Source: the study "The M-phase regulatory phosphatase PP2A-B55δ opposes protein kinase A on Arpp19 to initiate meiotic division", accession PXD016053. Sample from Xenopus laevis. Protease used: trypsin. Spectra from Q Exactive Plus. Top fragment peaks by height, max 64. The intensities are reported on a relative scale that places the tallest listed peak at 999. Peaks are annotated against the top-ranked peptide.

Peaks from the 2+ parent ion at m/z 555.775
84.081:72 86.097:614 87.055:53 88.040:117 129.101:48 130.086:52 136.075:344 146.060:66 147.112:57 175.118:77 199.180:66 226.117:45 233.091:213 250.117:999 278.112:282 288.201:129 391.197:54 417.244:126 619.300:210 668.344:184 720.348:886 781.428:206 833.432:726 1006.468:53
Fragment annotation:
ion	m/z
y1 +R	175.118
y2 +L	288.201
y3 +E	417.244
y5 +SD	619.300
y6 +T	720.348
y7 +I	833.432
b2 +NY	278.112
b3 +I	391.197
a1	87.055
a2	250.117
immonium L/I	86.097
immonium D	88.040
immonium Y	136.075
Candidates: {"NYITSDELR": "99%"}
Modified residues: none; Theoretical neutral mass: 1109.5353 Da; Matched intensity: 81%; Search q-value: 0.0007; Observed mass: 1109.535 Da; Stretches of unproven order: N1-Y2, S5-D6